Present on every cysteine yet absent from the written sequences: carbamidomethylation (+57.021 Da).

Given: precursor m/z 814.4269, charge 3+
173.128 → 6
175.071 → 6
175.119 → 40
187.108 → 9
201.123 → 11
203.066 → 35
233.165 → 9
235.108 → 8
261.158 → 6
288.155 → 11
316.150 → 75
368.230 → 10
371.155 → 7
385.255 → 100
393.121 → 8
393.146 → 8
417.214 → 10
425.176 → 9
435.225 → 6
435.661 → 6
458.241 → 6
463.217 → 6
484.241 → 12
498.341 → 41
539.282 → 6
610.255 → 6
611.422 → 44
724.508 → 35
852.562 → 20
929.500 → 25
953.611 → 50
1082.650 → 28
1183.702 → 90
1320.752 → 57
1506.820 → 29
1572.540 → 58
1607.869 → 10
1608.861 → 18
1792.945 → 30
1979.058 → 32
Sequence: SDLFSVGQTGEHTETQLLLPIR
Probability correct: 99%
Lower-ranked matches: none
PTMs: none
Precursor mass error: -0.4 ppm
Intensity explained: 83%
Bonds covered: 16 of 21
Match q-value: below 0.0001
Neutral mass: 2440.259 Da
Annotated peaks: 175.071 a2, 175.119 y1, 187.108 int. SV, 203.066 b2, 233.165 int. LF-CO, 235.108 int. FS, 261.158 int. LF, 288.155 a3, 316.150 b3, 368.230 y3-NH3, 385.255 y3, 425.176 int. TGEH, 435.225 a4, 463.217 b4, 498.341 y4, 611.422 y5, 724.508 y6, 852.562 y7, 953.611 y8, 1082.650 y9, 1183.702 y10, 1320.752 y11, 1506.820 y13, 1607.869 y14, 1608.861 y14 13C, 1792.945 y16, 1979.058 y18

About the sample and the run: Source organism: Schistosoma mansoni. Experimental condition: material: esophageal fragment; time: adult, 45 days after mouse infection. Peptides were produced with trypsin as the protease.